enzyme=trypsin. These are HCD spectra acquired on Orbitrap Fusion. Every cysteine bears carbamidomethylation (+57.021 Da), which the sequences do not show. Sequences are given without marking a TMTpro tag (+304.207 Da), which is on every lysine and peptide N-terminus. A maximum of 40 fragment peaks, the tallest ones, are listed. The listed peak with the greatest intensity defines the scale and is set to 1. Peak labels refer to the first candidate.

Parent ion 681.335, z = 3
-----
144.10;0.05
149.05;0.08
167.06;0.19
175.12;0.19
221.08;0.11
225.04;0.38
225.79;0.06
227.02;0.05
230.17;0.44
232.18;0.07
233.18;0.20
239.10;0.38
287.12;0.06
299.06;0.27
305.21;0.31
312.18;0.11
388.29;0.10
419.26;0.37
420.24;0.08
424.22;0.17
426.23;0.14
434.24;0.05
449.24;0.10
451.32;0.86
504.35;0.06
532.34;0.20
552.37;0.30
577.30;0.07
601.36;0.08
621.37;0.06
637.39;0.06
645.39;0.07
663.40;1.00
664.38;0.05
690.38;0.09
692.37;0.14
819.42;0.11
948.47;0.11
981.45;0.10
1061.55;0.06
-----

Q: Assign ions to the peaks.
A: 175.12: y1+, 305.21: intact tag, 312.18: y2+, 419.26: b1+, 449.24: y3+, 504.35: a2+, 532.34: b2+, 577.30: y4+, 664.38: a3+, 690.38: y5+, 692.37: b3+, 819.42: y6+, 948.47: y7+, 981.45: b5+, 1061.55: y8+

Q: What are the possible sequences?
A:
1) NLCCELEELQHHR: 99%

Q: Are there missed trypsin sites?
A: Missed sites: 0.